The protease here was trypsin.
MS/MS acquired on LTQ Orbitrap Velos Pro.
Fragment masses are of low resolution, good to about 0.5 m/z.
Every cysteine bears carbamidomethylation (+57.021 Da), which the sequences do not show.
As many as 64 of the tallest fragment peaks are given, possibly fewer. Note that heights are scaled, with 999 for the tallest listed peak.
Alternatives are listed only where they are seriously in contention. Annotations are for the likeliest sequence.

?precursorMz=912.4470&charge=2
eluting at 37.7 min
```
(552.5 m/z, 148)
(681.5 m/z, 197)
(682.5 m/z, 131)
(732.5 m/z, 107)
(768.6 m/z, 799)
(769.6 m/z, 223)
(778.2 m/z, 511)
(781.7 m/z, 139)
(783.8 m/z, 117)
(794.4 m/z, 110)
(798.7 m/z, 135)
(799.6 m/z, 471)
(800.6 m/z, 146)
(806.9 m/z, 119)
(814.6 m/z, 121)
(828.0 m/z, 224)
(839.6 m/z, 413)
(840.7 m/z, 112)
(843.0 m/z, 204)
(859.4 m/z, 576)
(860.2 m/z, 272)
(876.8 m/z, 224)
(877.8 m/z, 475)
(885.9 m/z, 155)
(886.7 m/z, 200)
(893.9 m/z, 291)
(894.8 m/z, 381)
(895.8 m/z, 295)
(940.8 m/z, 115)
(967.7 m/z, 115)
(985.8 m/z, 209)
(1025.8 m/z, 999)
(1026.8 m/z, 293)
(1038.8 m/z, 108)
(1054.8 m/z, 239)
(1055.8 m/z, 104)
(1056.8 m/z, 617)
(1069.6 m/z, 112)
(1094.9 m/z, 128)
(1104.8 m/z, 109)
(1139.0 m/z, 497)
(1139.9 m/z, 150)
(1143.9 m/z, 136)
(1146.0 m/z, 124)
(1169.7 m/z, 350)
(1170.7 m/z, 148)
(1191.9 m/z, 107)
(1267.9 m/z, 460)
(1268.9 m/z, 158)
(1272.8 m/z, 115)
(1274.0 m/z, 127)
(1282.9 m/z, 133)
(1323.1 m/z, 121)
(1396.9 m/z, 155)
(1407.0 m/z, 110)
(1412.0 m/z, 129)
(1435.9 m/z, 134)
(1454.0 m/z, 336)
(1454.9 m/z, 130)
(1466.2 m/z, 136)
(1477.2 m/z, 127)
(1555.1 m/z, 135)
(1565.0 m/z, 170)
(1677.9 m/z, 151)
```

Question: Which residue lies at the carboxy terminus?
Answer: Lysine, K.

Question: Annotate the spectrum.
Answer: 552.5 y4; 681.5 y5 +E; 768.6 y6 +S; 839.6 y7 +A; 1025.8 y9 +DA; 1139.0 y10 +I; 1267.9 y11 +E; 1396.9 y12 +E; 1454.0 y13 +G; 1555.1 y14 +T; 778.2 y14^2; 799.6 b8; 985.8 b10 +DA; 1056.8 b11 +A; 1143.9 b12 +S; 1272.8 b13 +E; 1435.9 b14 +Y; 1565.0 b15 +E; 1677.9 b16 +L; 781.7 b8-H2O; 967.7 b10-H2O; 1038.8 b11-H2O; 769.6 y6+i; 800.6 b8+i; 840.7 y7+i; 1026.8 y9+i; 1139.9 y10+i; 1268.9 y11+i; 1454.9 y13+i

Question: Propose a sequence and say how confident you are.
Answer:
* GLVTGEEIDAASEYELK	very high, 99%